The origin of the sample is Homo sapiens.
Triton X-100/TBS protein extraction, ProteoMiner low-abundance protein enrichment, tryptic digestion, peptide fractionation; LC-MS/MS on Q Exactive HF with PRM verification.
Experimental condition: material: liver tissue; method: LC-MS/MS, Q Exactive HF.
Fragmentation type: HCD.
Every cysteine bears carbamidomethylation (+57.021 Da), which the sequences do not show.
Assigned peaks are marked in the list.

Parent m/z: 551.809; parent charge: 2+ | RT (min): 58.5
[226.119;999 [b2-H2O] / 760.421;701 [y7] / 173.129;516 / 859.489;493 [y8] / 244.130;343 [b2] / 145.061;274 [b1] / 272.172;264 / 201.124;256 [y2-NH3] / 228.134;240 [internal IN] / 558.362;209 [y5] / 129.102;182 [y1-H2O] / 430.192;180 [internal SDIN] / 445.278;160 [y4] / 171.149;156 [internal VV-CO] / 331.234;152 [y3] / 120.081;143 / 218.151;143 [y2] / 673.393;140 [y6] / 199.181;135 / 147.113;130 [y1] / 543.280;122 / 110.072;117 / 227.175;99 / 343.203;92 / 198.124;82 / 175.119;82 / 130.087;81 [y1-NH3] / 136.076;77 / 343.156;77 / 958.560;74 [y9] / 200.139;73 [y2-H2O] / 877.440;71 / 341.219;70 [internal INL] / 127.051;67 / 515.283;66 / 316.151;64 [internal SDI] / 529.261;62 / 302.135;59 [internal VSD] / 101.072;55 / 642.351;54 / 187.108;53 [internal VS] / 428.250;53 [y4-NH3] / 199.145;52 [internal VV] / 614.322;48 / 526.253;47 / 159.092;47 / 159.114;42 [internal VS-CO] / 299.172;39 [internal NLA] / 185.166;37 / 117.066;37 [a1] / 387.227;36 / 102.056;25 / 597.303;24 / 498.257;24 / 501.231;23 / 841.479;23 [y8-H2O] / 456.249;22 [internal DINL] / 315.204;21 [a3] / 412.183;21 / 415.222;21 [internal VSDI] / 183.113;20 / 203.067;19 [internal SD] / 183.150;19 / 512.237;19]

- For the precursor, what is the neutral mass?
  It comes to 1101.603 Da, via (m/z − 1.00728) × 2.

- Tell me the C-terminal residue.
  Lysine [K].

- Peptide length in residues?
  10 residues.

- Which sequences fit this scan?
  [Carbamyl]-TVVSDINLAK, probability 0.99